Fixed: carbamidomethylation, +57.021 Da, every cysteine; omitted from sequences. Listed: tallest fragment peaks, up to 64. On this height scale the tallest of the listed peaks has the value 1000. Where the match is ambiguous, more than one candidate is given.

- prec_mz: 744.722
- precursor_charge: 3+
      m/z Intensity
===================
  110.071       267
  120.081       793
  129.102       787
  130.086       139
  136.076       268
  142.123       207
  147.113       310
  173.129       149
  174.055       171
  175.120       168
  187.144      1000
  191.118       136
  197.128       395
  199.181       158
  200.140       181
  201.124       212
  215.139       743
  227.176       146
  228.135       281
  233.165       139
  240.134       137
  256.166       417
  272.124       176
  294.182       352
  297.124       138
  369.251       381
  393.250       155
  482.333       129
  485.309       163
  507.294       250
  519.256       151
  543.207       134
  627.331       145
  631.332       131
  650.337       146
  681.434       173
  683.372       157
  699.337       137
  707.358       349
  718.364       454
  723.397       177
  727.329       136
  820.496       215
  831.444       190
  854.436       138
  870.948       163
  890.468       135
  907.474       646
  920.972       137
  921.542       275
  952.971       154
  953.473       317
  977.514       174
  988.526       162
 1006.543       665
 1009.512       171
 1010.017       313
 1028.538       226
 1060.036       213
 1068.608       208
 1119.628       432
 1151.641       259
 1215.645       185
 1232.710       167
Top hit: ITLTSDEEKM[+15.9949]FTSLINVFK (99%)
Modifications: oxidation on M10
Calculated mass: 2231.1395 Da
Bond coverage: 12 of 18
Neutral mass: 2231.144 Da
Order taken from the database: T4-D6, E7-K9, S13-I15
Annotation:
- F immonium, 120.081
- y1-H2O, 129.102
- y1-NH3, 130.086
- y1, 147.113
- a2, 187.144
- y3(2+), 197.128
- b2, 215.139
- y2, 294.182
- y3, 393.250
- y4, 507.294
- b6, 631.332
- precursor-CH4SO(3+), 723.397
- y7, 820.496
- b15-H2O(2+), 854.436
- y16-CH4SO(2+), 920.972
- y8, 921.542
- y16(2+), 952.971
- y16(2+) 13C, 953.473
- y17-CH4SO(2+), 977.514
- y17(2+), 1009.512
- y17(2+) 13C, 1010.017
- y18(2+), 1060.036
- y9, 1068.608
- y10-CH4SO, 1151.641
- y10, 1215.645

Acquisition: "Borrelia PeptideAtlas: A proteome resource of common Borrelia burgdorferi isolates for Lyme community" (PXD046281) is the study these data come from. The biological source of the sample is Borreliella burgdorferi. The sample: run type: fraction series; strain: B31-5A4; extract: total proteome, high pH reversed-phase fractionation; fraction: fraction 12.